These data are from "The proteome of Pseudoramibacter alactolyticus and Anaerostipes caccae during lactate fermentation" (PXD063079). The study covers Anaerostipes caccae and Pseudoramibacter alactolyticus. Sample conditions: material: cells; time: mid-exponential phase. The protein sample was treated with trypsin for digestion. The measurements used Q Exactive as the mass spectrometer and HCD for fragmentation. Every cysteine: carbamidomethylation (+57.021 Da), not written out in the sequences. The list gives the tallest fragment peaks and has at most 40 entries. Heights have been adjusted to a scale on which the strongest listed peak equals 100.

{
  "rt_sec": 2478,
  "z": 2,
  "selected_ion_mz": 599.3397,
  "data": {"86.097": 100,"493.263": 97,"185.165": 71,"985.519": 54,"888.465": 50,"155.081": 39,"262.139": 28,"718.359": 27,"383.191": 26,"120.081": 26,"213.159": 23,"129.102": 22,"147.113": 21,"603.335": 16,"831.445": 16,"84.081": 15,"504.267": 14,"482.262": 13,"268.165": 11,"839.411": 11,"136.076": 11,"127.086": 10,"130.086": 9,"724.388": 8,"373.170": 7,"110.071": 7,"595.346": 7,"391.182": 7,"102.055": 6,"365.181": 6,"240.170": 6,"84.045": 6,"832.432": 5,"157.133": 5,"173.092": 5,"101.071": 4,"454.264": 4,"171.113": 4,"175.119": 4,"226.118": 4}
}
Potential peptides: {"VLPGIDVLEDK": 0.99}
Formula: C54H92N12O18; Theoretical neutral mass: 1196.6653 Da; Precursor mass error: -0.3 ppm; Share of listed intensity explained: 87%; Backbone bonds with an ion: 9 of 10; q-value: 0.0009; Source protein: Phosphoglycerate kinase (pgk, E6MEK8); Residues: 385-395; Observed mass: 1196.665 Da
Fragment annotation: imm. L/I at 86.097 | y9²⁺ at 493.263 | a2 at 185.165 | y9 at 985.519 | y8 at 888.465 | int PG at 155.081 | y2 at 262.139 | y6 at 718.359 | int PGID at 383.191 | b2 at 213.159 | y1-H2O at 129.102 | y1 at 147.113 | y5 at 603.335 | y7 at 831.445 | imm. K-NH3 at 84.081 | y4 at 504.267 | int PGIDV at 482.262 | int LPG at 268.165 | int PG-CO at 127.086 | y1-NH3 at 130.086 | y3-H2O at 373.170 | b6 at 595.346 | y3 at 391.182 | imm. E at 102.055 | imm. E-H2O at 84.045 | int GI at 171.113